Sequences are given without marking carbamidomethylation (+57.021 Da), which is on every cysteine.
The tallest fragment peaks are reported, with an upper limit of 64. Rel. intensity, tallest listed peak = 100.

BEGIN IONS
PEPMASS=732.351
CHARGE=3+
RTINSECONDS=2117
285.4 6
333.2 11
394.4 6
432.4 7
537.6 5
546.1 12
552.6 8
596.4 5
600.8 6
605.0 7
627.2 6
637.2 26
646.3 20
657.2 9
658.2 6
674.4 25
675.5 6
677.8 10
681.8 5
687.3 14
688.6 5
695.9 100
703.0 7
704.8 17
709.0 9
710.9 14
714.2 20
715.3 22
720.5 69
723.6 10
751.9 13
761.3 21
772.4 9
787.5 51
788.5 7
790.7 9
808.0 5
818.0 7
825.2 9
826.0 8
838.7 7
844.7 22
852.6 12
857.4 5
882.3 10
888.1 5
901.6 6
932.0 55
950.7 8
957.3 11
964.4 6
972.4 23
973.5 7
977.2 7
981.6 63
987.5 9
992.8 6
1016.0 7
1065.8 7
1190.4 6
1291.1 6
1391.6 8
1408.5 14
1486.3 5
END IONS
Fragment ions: {"y3": 333.2, "y4": 432.4, "y6": 674.4, "y7": 787.5, "y7++": 394.4, "y9": 987.5, "b5": 657.2, "b6": 772.4, "b12": 1408.5, "b12++": 704.8, "b14++": 825.2, "b15++": 882.3, "b16++": 932.0, "b17++": 981.6, "y15-H2O++": 818.0, "b10-H2O": 1190.4, "b11-H2O++": 646.3, "b12-NH3": 1391.6, "b12-H2O++": 695.9, "b17-H2O++": 972.4, "b18-H2O++": 1016.0, "y6 iso1": 675.5, "y7 iso1": 788.5}
Sequence: QIWDNDM[Oxidation]SDSTVLQNVVSK
Estimated confidence: secure
Formula: C92H147N25O35S
Monoisotopic mass: 2194.0212 Da
Backbone bonds with an ion: 9 of 18
From protein: Foldase protein PrsA 1 (prsA1, Q88X05)
Protein positions: 249-267
Observed mass: 2194.031 Da
Residues whose order the peaks leave open: Q1-N5, M7-S10, T11-V12, S18-K19

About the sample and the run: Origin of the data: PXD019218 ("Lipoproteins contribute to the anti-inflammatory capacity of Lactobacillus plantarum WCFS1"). The sample material stems from Lactiplantibacillus plantarum WCFS1. Digestion: trypsin. MS2 spectra: CID, acquired on LTQ Orbitrap. Low-resolution MS/MS; allow 0.5 m/z on fragment masses.